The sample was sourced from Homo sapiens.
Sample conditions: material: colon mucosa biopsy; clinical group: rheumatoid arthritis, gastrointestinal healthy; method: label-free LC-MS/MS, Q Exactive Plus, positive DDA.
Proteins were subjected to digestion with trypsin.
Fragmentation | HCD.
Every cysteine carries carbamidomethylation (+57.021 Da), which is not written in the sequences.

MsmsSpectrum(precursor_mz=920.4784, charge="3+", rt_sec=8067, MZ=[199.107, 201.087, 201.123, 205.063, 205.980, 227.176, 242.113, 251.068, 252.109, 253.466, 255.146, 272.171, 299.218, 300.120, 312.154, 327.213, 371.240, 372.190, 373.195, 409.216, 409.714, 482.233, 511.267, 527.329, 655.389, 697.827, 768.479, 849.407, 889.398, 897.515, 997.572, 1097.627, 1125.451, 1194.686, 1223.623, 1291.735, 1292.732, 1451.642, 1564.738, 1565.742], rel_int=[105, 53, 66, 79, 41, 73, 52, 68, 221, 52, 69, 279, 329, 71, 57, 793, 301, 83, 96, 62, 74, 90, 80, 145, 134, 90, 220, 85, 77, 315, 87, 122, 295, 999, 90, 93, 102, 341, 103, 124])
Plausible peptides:
1. RAVPPNNSNAAEDDLPTVELQGVVPR with an M+1 precursor: 90%
Modifications: none; Molecular formula: C117H192N36O41; Bond coverage: 11 of 25; Order taken from the database: R1-V3, P4-A10, A11-D14, T17-V18, G22-V23, P25-R26
Matched peaks: y11 (1194.686), b3 (327.213), b14 (1451.642), a3 (299.218), y8 (897.515), y3 (371.240), y2 (272.171), y7 (768.479), y5 (527.329), y6 (655.389), b15 isotope (1565.742), y10 (1097.627), internal PT (199.107), b15 (1564.738), b10++ (511.267), b8-H2O++ (409.714), y2-NH3 (255.146), internal TV (201.123), internal AE (201.087)